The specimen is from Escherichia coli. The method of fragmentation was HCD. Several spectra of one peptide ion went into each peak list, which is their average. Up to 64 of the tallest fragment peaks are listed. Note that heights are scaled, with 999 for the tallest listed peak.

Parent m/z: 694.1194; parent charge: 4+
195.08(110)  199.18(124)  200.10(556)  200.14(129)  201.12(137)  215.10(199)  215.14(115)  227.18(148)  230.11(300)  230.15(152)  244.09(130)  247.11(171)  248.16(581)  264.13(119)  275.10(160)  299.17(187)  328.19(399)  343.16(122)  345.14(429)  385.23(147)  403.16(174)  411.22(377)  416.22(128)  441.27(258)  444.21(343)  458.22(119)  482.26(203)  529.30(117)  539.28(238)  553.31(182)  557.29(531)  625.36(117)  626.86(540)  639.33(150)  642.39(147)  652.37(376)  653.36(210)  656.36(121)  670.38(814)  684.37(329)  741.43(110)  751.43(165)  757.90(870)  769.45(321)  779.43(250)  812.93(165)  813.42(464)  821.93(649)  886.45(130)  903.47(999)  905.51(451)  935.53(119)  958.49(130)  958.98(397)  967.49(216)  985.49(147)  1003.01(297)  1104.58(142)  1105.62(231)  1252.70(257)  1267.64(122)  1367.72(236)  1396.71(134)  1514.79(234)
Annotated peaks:
199.18  int. LL-CO
200.10  int. AQ
201.12  int. SI
215.10  int. DV
227.18  int. LL
230.11  b2
230.15  y2-H2O
244.09  int. QD
248.16  y2
299.17  int. VAQ
328.19  int. DVL
343.16  int. QDV
345.14  b3
411.22  y3
416.22  a4
441.27  int. DVLL
444.21  b4
482.26  y4
529.30  a5
539.28  b5-H2O
557.29  b5
626.86  y11²⁺
642.39  a6
652.37  b6-H2O
653.36  b6-H2O 13C
670.38  b6
684.37  y12²⁺
751.43  b7-H2O
757.90  y13²⁺
769.45  b7
779.43  y7
812.93  y14-H2O²⁺
813.42  y14-NH3²⁺
821.93  y14²⁺
903.47  y15²⁺
935.53  y8
958.49  y16-H2O²⁺
958.98  y16-NH3²⁺
967.49  y16²⁺
1003.01  y17²⁺
1252.70  y11
1367.72  y12
1514.79  y13
Suggested sequence: TQDVLLVAQYQFDFGLRPSIAYTK (0.99)
Modified residues: none | Formula: C129H197N31O37 | Calculated mass: 2772.4487 Da | Intensity explained: 81% | Backbone bonds with an ion: 17 of 23 | Taxon: Escherichia coli | Stretches of unproven order: T1-Q2, F14-L16, P18-I20, T23-K24